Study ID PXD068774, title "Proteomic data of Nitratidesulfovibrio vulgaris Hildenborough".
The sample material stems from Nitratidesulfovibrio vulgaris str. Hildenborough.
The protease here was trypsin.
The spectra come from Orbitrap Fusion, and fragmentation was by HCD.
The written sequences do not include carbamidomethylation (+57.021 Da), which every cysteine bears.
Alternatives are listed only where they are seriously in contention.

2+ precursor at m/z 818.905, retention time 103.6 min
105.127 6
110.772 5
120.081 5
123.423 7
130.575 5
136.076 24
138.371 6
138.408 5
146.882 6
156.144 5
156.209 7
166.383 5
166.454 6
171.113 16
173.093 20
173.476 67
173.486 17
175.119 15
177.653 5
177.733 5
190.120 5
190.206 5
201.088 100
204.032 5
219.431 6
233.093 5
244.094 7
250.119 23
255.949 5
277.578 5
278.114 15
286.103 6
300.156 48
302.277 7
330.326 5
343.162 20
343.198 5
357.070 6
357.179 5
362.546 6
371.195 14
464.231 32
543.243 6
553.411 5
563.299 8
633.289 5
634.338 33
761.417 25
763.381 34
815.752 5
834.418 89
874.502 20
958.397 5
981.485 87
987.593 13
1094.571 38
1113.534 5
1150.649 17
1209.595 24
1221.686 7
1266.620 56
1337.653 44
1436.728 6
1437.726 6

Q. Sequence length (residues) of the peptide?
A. Its length is 16 residues.

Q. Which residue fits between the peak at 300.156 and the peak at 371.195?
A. The residue matching the gap of 71.039 is alanine (A), residue mass 71.037.

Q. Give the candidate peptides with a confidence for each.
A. AEVAGDLFAEAVSAMR (99%)

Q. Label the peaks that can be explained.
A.
- F immonium, 120.081
- int(VA), 171.113
- a2, 173.093
- y1, 175.119
- b2, 201.088
- int(AGD), 244.094
- b3, 300.156
- int(VAGD), 343.162
- a4, 343.198
- int(EVAG), 357.179
- b4, 371.195
- y4, 464.231
- b6, 543.243
- y5, 563.299
- y6, 634.338
- y7, 763.381
- y8, 834.418
- y9, 981.485
- y10, 1094.571
- y11, 1209.595
- y12, 1266.620
- y13, 1337.653
- y14, 1436.728
- y14 isotope, 1437.726

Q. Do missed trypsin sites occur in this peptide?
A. None were missed.

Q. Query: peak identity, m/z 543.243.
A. At m/z 543.243: b6, corresponding to the first 6 residues (AEVAGD), charge 1+.

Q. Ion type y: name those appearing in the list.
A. y1, y4, y5, y6, y7, y8, y9, y10, y11, y12, y13 and y14.

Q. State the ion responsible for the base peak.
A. m/z 201.088 is b2: the first 2 residues (AE), charge 1+.